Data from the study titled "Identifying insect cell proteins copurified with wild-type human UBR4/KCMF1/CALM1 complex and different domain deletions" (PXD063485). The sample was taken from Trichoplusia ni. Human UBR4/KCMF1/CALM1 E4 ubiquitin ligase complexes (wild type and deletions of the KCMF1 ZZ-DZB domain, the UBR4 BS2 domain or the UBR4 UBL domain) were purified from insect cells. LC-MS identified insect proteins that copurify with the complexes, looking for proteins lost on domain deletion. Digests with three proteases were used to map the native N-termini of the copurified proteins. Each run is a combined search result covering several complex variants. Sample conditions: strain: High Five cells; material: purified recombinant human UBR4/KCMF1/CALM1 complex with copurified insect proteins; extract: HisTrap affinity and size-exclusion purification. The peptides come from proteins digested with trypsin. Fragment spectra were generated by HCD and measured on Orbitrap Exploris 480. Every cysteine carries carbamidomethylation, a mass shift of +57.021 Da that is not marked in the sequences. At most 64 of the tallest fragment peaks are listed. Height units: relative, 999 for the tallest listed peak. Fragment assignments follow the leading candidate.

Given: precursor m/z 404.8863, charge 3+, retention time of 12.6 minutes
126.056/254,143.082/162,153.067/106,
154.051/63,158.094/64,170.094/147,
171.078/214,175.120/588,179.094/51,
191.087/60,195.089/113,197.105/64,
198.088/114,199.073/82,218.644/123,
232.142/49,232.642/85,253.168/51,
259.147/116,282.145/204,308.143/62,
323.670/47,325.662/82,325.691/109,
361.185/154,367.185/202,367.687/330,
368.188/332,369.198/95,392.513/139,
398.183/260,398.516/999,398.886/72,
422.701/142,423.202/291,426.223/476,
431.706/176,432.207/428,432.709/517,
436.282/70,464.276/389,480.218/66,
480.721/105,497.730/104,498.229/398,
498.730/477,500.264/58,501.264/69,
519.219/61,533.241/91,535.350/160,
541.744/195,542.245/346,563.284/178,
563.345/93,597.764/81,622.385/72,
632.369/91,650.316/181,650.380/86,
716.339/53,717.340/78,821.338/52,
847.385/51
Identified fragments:
- 175.120: y1
- 426.223: y4
- 464.276: b4
- 282.145: y5²⁺
- 650.316: y6
- 563.284: y5
- 535.350: a5
- 325.691: b6²⁺
- 369.198: y3
- 563.345: b5
- 632.369: b6-H2O
- 650.380: b6
- 232.642: b4²⁺
- 325.662: y6²⁺
- 622.385: a6
- 398.886: p-H2O³⁺
- 436.282: a4
- 158.094: y1-NH3
- 253.168: b2-NH3
- 232.142: y2
Likeliest peptide: LRGHVSHGHGR
Estimated confidence: confident
Other candidates: none
Calculated mass: 1211.6384 Da
Mass error: -1.1 ppm
Share of listed intensity explained: 28%
Bond coverage: 7 of 10
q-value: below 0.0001
Protein: Large ribosomal subunit protein uL15 (LOC113508582, A0A7E5X521)
Protein positions: 11-21
Neutral mass: 1211.637 Da
Order not fixed by the main ion series: L1-H4